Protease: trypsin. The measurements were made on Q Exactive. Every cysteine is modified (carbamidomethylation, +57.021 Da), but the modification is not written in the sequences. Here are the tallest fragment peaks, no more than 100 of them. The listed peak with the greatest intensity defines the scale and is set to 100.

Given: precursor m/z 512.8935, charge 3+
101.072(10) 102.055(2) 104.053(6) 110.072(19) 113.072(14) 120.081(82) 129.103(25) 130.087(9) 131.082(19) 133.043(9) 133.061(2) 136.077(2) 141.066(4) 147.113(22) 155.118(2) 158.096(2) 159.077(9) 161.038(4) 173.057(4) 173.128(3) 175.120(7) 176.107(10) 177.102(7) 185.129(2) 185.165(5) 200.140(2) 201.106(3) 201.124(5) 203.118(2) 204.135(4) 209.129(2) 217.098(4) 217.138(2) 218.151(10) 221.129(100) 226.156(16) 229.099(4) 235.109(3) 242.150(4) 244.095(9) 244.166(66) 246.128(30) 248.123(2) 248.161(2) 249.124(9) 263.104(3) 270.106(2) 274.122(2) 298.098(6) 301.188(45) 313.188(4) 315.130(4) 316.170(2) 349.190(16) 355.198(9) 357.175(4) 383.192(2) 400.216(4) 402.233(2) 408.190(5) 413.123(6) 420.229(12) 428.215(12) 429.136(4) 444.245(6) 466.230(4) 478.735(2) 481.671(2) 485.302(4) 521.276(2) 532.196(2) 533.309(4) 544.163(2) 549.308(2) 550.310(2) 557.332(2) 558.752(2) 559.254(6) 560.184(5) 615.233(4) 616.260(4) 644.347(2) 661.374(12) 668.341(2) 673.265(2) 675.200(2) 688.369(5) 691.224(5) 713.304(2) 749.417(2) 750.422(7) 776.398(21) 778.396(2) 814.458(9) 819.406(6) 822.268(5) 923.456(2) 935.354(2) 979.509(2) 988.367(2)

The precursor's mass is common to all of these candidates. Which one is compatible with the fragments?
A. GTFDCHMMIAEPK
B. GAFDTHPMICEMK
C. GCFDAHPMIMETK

The peptide is GTFDCHMMIAEPK (A). b and y ions matched to peaks: 10 for A, 1 for B and 2 for C.

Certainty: 99%
Fragment assignments:
- imm(E), 102.055
- imm(M), 104.053
- imm(H), 110.072
- imm(F), 120.081
- y1-H2O, 129.103
- y1-NH3, 130.087
- a2, 131.082
- imm(C(cam)), 133.043
- b2-H2O, 141.066
- y1, 147.113
- b2, 159.077
- y2-H2O, 226.156
- y2, 244.166
- int MIA, 316.170
- y3-H2O, 355.198
- int DCH, 413.123
- int CHM, 429.136
- y4, 444.245
- y8(2+), 478.735
- b8-H2O(2+), 481.671
- int DCHM, 544.163
- y5, 557.332
- y9(2+), 558.752
- y10(2+), 616.260
- y6, 688.369
- y7, 819.406